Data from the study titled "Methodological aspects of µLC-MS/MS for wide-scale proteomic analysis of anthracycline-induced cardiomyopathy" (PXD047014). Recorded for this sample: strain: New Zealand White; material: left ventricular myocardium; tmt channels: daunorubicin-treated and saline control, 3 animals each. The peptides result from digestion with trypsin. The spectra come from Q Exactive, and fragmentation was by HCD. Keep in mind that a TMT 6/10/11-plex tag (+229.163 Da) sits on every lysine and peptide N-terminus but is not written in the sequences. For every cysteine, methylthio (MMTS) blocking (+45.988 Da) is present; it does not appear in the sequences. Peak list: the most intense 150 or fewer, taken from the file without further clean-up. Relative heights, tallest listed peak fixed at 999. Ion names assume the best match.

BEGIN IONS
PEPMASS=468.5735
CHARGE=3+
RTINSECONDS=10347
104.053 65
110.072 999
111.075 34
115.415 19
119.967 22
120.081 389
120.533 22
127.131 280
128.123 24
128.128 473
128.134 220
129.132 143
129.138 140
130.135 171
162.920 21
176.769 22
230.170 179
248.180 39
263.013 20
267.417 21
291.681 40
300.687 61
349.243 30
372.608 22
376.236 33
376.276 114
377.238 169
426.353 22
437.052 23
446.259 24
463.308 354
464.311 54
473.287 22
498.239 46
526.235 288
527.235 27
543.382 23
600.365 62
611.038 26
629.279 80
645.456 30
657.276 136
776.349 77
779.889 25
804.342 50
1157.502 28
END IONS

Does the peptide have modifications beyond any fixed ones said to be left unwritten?
No, nothing to report.

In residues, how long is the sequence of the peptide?
It contains 7 residues.

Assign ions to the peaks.
376.276 [y1+], 463.308 [y2+], 600.365 [y3+], 300.687 [y3++], 377.238 [b1+], 526.235 [b2+], 657.276 [b3+], 804.342 [b4+], 291.681 [y3-H2O++], 349.243 [a1+], 498.239 [a2+], 629.279 [a3+], 776.349 [a4+], 104.053 [imm. M], 110.072 [imm. H], 120.081 [imm. F], 230.170 [intact tag], 127.131 [reporter], 128.123 [reporter], 128.128 [reporter], 128.134 [reporter], 129.132 [reporter], 129.138 [reporter], 130.135 [reporter], 111.075 [imm. H 13C], 464.311 [y2+ 13C], 527.235 [b2+ 13C]

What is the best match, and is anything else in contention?
FCMFHSK (confident)

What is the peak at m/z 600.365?
The m/z 600.365 peak is y3+, meaning the last 3 residues (HSK), charge 1+.

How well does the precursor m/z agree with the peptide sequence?
The calculated value is m/z 468.5728, and the resulting error is +1.5 ppm.

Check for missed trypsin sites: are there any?
No.